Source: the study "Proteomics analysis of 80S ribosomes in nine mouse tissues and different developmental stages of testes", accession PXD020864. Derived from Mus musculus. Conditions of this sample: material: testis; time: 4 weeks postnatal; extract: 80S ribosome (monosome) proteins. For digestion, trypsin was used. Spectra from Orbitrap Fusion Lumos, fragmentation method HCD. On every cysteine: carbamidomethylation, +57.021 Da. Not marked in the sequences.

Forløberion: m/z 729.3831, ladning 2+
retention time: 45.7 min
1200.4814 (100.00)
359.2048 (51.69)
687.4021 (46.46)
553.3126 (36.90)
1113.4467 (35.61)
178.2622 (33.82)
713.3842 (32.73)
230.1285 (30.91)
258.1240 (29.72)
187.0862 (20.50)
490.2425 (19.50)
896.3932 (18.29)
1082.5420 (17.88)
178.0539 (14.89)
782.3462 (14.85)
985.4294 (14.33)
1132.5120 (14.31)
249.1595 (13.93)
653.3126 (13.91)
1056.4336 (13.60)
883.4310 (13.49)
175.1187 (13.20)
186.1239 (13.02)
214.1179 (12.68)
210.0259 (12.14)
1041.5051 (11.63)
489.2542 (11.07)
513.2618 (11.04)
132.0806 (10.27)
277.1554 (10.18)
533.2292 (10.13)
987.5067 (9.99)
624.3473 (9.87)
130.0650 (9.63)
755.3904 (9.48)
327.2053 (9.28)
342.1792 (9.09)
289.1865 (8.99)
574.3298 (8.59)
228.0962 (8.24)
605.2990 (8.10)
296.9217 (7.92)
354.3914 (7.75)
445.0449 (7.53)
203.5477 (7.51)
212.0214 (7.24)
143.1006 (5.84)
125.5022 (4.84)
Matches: {"LYVAQQMAPPSPR": "99%"}
Mods: none | Elemental formula: C65H104N18O18S | Theoretical neutral mass: 1456.7497 Da | Cleavages seen: 7 of 12 | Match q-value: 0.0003 | Protein match: RNA-binding motif, single-stranded-interacting protein 2 (Rbms2, Q8VC70) | Location: 23-35 | Species: Mus musculus | Neutral mass: 1456.752 Da | Stretches of unproven order: L1-Y2, A4-Q6, S11-P12
Annotated peaks: y3 = 359.2048 | y5 = 553.3126 | y10 = 1082.5420 | a2 = 249.1595 | y1 = 175.1187 | b2 = 277.1554 | y6 = 624.3473 | y7 = 755.3904 | y3-NH3 = 342.1792
Further peaks fit a co-eluting peptide: AWSGCNEYMPSR, charge 2, m/z 729.30; its peaks: b2 = 258.1240 | y4 = 490.2425 | y5 = 653.3126 | y6 = 782.3462 | y7 = 896.3932 | y9 = 1113.4467 | y10 = 1200.4814